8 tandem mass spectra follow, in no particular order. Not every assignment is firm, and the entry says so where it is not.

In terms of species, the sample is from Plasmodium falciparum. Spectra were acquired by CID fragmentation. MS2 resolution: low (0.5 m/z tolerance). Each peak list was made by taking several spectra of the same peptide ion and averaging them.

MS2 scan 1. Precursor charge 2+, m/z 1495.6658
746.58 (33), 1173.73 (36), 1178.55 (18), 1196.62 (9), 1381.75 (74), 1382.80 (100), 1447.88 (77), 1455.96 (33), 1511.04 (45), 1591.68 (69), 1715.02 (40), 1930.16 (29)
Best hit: WKGYS(+79.97)DDENTWEPESNLIHLTTFK
Probability: 20%
Other possibilities: WKGYSDDENTWEPES(+79.97)NLIHLTTFK (15%); WKGYSDDENT(+79.97)WEPESNLIHLTTFK (10%); WKGY(+79.97)SDDENTWEPESNLIHLTTFK (5%); another sequence or form (50%)
The fragments leave the site open.
Fragment matches, taking the likeliest candidate: y_6 (746.58) | y_10 (1173.73) | b_10-H3PO4 (1178.55) | b_12 (1591.68) | y_14 (1715.02) | y_16 (1930.16)

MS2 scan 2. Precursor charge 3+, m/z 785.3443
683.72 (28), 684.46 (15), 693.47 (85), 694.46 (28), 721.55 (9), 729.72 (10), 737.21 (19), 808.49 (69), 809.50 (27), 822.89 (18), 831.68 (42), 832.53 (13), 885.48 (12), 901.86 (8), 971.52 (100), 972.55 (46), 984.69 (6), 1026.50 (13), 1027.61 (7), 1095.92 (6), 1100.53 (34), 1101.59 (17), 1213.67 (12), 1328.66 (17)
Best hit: TS(+79.97)SKNNNSIDLEYDPYTGQK
Probability: 35%
Other possibilities: TSS(+79.97)KNNNSIDLEYDPYTGQK (30%); T(+79.97)SSKNNNSIDLEYDPYTGQK (10%); TSSKNNNS(+79.97)IDLEYDPYTGQK (10%)
The fragments leave the site open.
Fragment matches, taking the likeliest candidate: y_6 (693.47) | y_6 M+1 (694.46) | y_12++ (721.55) | y_7 (808.49) | y_7 M+1 (809.50) | b_14++ (831.68) | a_8 (885.48) | y_8 (971.52) | y_8 M+1 (972.55) | b_9 (1026.50) | b_9 M+1 (1027.61) | y_9 (1100.53) | y_9 M+1 (1101.59) | y_10 (1213.67) | y_11 (1328.66)

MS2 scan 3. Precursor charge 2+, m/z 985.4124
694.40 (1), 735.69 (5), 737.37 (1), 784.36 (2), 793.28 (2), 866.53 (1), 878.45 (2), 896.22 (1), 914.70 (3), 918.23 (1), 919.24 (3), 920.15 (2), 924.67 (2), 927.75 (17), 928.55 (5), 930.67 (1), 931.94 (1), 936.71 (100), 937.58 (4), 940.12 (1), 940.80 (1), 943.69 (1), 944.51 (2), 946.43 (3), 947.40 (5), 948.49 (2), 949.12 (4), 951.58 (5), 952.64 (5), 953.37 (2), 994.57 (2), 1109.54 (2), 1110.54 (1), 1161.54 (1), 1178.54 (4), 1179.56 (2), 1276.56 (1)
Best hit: TGEDYKS(+79.97)DKENYSPTR
Probability: 85%
Other possibilities: another sequence or form (15%)
Fragment matches: y_12++ (784.36) | b_8-H3PO4 (878.45) | precursor-H3PO4++ (936.71) | y_8 (994.57) | y_9 (1109.54) | y_9 M+1 (1110.54) | y_10-H3PO4 (1178.54) | y_10-H3PO4 M+1 (1179.56)

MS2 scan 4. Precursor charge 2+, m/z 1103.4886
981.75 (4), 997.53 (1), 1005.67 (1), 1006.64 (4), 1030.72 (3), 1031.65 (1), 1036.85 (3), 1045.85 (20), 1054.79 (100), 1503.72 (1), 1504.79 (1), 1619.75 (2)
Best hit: NS(+79.97)RDDSYKYYESITEKK
Probability: 15%
Other possibilities: NSRDDS(+79.97)YKYYESITEKK (15%); NSRDDSYKYYES(+79.97)ITEKK (5%); NSRDDSY(+79.97)KYYESITEKK (5%); another sequence or form (60%)
The fragments leave the site open.
Fragment matches, taking the likeliest candidate: b_16-H3PO4++ (981.75) | b_16++ (1030.72) | precursor-H3PO4++ (1054.79)

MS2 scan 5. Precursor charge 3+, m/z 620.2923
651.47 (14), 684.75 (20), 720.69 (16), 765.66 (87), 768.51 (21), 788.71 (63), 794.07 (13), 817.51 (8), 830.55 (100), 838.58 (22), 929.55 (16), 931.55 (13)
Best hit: GKTS(+79.97)SNIYDYFLDKK
Probability: 20%
Other possibilities: GKTSS(+79.97)NIYDYFLDKK (20%); GKT(+79.97)SSNIYDYFLDKK (10%); another sequence or form (50%)
The fragments leave the site open.
Fragment matches, taking the likeliest candidate: b_7 (768.51) | y_13-H3PO4++ (788.71) | b_8 (931.55)

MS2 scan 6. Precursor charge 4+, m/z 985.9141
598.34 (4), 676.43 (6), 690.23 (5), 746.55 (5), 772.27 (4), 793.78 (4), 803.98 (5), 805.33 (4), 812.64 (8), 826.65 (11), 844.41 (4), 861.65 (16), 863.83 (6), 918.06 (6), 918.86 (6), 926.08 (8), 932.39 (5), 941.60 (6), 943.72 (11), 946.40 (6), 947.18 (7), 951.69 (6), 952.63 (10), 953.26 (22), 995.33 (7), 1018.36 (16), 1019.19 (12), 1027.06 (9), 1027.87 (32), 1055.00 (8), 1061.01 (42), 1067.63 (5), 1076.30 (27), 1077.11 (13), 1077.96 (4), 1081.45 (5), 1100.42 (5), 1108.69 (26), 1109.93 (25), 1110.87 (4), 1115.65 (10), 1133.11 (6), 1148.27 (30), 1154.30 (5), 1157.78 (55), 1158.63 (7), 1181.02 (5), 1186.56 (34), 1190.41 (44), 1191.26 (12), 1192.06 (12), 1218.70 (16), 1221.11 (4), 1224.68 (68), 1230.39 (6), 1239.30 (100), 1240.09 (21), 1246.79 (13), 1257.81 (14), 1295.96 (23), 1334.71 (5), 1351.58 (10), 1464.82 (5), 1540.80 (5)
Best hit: GNVNDDFVNDNFIYYDSNIDDIYDKS(+79.97)DEEKER
Probability: 95%
Fragment matches: y_11++ (746.55) | y_12++ (803.98) | y_6 (805.33) | y_13-H3PO4++ (812.64) | y_19+++ (826.65) | b_8-NH3 (844.41) | y_13++ or b_8 (861.65) | y_14++ (918.06) | y_15-H3PO4++ (926.08) | b_16++ (953.26) | y_16++ (1018.36) | y_17-H3PO4++ (1027.06) | y_24+++ or y_25-H3PO4+++ (1027.87) | y_17++ (1076.30) | y_8 (1100.42) | y_18-H3PO4++ (1108.69) | y_18++ (1157.78) | y_28+++ or b_11-H2O (1186.56) | y_19-H3PO4++ (1190.41) | y_19++ (1239.30) | y_20-H3PO4++ (1246.79) | y_20++ (1295.96) | b_12 (1351.58) | b_13 (1464.82) | y_24++ (1540.80)

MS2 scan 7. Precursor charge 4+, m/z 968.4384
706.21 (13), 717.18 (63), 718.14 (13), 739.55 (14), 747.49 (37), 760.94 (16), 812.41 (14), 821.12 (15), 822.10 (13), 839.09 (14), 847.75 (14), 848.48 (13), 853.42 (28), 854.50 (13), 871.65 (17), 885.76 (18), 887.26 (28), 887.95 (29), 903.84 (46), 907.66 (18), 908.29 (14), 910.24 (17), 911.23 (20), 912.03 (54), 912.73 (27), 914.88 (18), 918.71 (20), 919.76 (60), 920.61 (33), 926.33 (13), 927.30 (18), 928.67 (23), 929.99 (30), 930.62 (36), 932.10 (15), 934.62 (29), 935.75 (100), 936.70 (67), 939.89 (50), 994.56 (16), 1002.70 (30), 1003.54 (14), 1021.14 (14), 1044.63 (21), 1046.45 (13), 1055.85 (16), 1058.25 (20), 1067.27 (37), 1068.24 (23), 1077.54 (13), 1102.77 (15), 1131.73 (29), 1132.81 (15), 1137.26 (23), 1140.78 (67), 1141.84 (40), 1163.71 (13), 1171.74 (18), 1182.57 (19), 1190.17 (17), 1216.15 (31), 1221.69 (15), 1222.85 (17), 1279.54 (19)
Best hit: KVHNYAQMEDNYFET(+79.97)DEEDKRVDEEKFLLR
Probability: 60%
Other possibilities: KVHNYAQMEDNY(+79.97)FETDEEDKRVDEEKFLLR (15%); KVHNY(+79.97)AQMEDNYFETDEEDKRVDEEKFLLR (10%)
The fragments leave the site open.
Fragment matches, taking the likeliest candidate: y_11++ (717.18) | b_12++ (747.49) | y_7 (934.62) | y_16-H3PO4++ (1002.70) | y_17-H3PO4++ (1067.27) | y_18-H3PO4++ (1140.78)

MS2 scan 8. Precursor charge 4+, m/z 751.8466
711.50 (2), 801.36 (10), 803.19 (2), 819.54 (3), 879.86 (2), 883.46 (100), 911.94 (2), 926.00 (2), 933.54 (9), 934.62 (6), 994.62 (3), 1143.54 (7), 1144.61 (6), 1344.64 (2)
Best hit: NDVT(+79.97)YTKLDTIEC(+57.02)DIPINEELSWR
Probability: 15%
Other possibilities: NDVTY(+79.97)TKLDTIEC(+57.02)DIPINEELSWR (15%); NDVTYT(+79.97)KLDTIEC(+57.02)DIPINEELSWR (15%); NDVTYTKLDT(+79.97)IEC(+57.02)DIPINEELSWR (10%); another sequence or form (45%)
The fragments leave the site open.
Fragment matches, taking the likeliest candidate: y_6-H2O (801.36) | y_6 (819.54) | y_22+++ (926.00) | y_7 (933.54) | y_7 M+1 (934.62) | y_9 (1143.54) | y_9 M+1 (1144.61) | b_11 (1344.64)